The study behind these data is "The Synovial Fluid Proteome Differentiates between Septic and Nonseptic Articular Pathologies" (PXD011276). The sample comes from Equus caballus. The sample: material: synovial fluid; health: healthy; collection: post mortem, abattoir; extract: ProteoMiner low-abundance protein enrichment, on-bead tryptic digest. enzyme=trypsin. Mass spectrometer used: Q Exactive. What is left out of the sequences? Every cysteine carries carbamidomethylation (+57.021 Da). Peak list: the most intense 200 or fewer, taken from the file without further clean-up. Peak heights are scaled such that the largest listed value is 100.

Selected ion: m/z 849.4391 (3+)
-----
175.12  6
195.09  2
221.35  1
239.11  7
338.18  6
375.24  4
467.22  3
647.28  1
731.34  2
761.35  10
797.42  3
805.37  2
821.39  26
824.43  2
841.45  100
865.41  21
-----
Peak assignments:
  175.12 y1 +R
  841.45 y15++
  865.41 b8
Best hit: MASFVTEVLAHSGRLEKEDLGTR 60%; other 40%